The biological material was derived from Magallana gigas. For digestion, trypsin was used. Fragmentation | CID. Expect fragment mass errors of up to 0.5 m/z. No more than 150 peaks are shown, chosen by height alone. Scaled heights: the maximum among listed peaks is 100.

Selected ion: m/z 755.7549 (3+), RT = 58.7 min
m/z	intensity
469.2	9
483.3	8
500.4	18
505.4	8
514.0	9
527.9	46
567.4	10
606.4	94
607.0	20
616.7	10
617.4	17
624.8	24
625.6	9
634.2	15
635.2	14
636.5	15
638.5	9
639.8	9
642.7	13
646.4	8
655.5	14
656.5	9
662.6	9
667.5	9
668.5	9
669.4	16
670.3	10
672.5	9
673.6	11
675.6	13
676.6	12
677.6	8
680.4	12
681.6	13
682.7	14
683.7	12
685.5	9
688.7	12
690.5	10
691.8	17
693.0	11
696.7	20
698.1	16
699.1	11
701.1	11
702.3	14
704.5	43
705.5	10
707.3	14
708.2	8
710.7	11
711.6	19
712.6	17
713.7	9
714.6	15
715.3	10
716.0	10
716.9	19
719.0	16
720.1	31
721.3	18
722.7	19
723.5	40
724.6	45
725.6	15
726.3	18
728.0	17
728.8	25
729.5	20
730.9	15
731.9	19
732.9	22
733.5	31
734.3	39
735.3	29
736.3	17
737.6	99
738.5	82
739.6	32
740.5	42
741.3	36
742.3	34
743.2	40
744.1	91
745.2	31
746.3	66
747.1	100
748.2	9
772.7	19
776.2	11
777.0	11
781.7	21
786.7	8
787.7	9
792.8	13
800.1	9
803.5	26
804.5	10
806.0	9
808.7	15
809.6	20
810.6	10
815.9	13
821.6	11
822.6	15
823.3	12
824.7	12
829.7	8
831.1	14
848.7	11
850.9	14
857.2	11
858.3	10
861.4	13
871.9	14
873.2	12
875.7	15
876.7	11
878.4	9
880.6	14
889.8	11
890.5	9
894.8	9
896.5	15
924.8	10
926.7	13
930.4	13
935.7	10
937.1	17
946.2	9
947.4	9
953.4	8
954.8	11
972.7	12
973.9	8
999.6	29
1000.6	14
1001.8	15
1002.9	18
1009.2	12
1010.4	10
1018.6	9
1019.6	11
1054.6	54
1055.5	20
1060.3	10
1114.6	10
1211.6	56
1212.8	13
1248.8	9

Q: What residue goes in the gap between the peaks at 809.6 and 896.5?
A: The gap comes to 86.9. The residue that fits is serine (S), residue mass 87.0.

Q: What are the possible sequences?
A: KVIQQVLSGTPDPVVSEIEAR, firm, 99%

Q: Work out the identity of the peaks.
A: y5 at 617.4, y6 at 704.5, y7 at 803.5, y9 at 999.6, y10 at 1114.6, y11 at 1211.6, y11++ at 606.4, y13++ at 685.5, y19++ at 1019.6, b4 at 469.2, b7 at 809.6, b8 at 896.5, b10 at 1054.6, b10++ at 527.9, b18++ at 946.2, y6 iso1 at 705.5, y7 iso1 at 804.5, b7 iso1 at 810.6, y9 iso1 at 1000.6, b10 iso1 at 1055.5, y11 iso1 at 1212.8

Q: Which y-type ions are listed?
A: y5, y6, y7, y9, y10, y11, y13 and y19.

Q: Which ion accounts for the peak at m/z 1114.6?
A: Peak m/z 1114.6 -> y10: the last 10 residues (DPVVSEIEAR), charge 1+.

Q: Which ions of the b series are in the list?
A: b4, b7, b8, b10 and b18.

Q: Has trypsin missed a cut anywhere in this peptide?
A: 1; cleavage was missed after K1.